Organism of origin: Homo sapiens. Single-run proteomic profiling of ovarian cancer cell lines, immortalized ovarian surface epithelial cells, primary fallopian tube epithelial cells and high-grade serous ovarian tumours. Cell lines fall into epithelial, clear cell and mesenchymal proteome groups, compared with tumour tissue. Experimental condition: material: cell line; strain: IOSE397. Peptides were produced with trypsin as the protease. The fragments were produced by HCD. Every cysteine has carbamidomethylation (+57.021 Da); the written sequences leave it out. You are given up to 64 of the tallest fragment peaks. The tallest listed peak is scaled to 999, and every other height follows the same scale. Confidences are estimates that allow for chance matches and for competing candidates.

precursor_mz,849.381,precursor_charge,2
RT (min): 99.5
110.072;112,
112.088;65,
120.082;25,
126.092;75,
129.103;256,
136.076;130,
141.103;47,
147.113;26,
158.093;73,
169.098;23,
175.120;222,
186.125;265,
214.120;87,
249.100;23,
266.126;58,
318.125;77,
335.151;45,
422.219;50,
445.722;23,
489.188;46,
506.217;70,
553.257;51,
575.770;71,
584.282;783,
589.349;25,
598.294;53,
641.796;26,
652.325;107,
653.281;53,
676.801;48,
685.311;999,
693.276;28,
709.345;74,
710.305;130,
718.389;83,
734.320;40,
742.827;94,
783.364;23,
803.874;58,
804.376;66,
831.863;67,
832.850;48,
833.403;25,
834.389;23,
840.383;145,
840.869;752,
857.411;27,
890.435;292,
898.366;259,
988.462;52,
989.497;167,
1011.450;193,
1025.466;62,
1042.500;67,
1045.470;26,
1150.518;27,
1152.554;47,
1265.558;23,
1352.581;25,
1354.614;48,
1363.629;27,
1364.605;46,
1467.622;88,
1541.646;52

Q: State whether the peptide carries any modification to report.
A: Modifications to report: none.

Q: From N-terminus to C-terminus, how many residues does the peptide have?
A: Number of residues: 15.

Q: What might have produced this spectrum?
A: NVDSDRLGMGFGNCR [0.99]

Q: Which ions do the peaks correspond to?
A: 112.088 [imm R-NH3], 120.082 [imm F], 158.093 [y1-NH3], 175.120 [y1], 186.125 [a2], 214.120 [b2], 318.125 [y2-NH3], 335.151 [y2], 489.188 [y4-NH3], 506.217 [y4], 575.770 [y10-NH3(2+)], 584.282 [y10(2+)], 641.796 [y11(2+)], 653.281 [y5], 676.801 [y12-NH3(2+)], 685.311 [y12(2+)], 693.276 [y6-NH3], 710.305 [y6], 734.320 [y13-NH3(2+)], 742.827 [y13(2+)], 783.364 [b7-NH3], 840.383 [p-H2O(2+)], 840.869 [p-NH3(2+)], 857.411 [b8], 898.366 [y8], 988.462 [b9], 1011.450 [y9], 1045.470 [b10], 1150.518 [y10-NH3], 1265.558 [y11-NH3], 1352.581 [y12-NH3], 1363.629 [b13], 1467.622 [y13-NH3]

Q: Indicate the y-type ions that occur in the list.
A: y1, y2, y4, y5, y6, y8, y9, y10, y11, y12 and y13.

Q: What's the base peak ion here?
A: At m/z 685.311 the ion is y12(2+), which denotes the last 12 residues (SDRLGMGFGNCR), charge 2+.

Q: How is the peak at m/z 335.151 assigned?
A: Assignment for m/z 335.151: y2, i.e. the last 2 residues (CR), charge 1+.

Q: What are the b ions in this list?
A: b2, b8, b9, b10 and b13.